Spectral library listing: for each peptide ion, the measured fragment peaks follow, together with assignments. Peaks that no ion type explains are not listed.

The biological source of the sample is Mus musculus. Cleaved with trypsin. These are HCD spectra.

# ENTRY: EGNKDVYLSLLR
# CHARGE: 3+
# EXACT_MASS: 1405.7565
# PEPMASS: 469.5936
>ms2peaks
488.319 ... 100% "y4"
136.076 ... 55% "Y immonium"
601.402 ... 45% "y5"
175.119 ... 25% "y1"
526.229 ... 25% "b5-H2O"
625.299 ... 19% "b6-H2O"
626.285 ... 11% "b6-NH3"
764.474 ... 11% "y6"
401.289 ... 11% "y3"
288.204 ... 11% "y2"
201.124 ... 10% "internal LS"
271.178 ... 9% "y2-NH3"
173.128 ... 9% "internal LS-CO"
788.355 ... 9% "b7-H2O"
//
Conf.: 99%

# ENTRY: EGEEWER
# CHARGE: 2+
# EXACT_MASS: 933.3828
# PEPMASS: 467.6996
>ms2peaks
490.242 ... 100% "y3"
304.162 ... 72% "y2"
175.119 ... 69% "y1"
619.286 ... 60% "y4"
601.275 ... 44% "y4-H2O"
159.092 ... 33% "W immonium"
169.061 ... 31% "b2-H2O"
241.082 ... 27% "internal EE-H2O"
805.346 ... 24% "y6"
286.151 ... 18% "y2-H2O"
298.102 ... 17% "b3-H2O"
748.330 ... 16% "y5"
187.072 ... 10% "b2"
730.320 ... 10% "y5-H2O"
159.077 ... 9% "a2"
287.136 ... 7% "y2-NH3"
473.215 ... 6% "y3-NH3"
158.093 ... 6% "y1-NH3"
259.093 ... 5% "internal EE"
288.134 ... 5% "internal EW-CO"
316.128 ... 5% "internal EW"
472.232 ... 4% "y3-H2O"
613.231 ... 3% "b5-H2O"
//
Conf.: 99%

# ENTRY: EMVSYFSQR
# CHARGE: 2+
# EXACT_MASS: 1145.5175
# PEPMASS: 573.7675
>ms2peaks
787.376 ... 100% "y6"
537.281 ... 41% "y4"
886.446 ... 41% "y7"
233.097 ... 31% "a2"
700.343 ... 29% "y5"
261.091 ... 17% "b2"
390.209 ... 12% "y3"
243.081 ... 8% "b2-H2O"
429.181 ... 8% "b4-H2O"
120.081 ... 5% "F immonium"
136.075 ... 5% "Y immonium"
//
Conf.: 99%

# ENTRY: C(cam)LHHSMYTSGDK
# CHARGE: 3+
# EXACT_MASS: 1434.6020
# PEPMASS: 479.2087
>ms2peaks
136.076 ... 100% "Y immonium"
507.244 ... 81% "y5"
406.192 ... 80% "y4"
670.307 ... 66% "y6"
246.128 ... 62% "a2"
129.102 ... 56% "y1-H2O"
411.180 ... 42% "b3"
319.162 ... 42% "y3"
888.380 ... 39% "y8"
275.125 ... 37% "internal HH"
147.113 ... 34% "y1"
318.141 ... 33% "b5++"
635.273 ... 32% "b5"
262.141 ... 29% "y2"
748.305 ... 28% "b6-H2O"
130.086 ... 27% "y1-NH3"
548.236 ... 23% "b4"
766.317 ... 21% "b6"
617.267 ... 20% "b5-H2O"
133.043 ... 19% "a1"
801.342 ... 19% "y7"
1025.450 ... 14% "y9"
393.164 ... 13% "b3-H2O"
309.131 ... 12% "b5-H2O++"
//
Conf.: 99%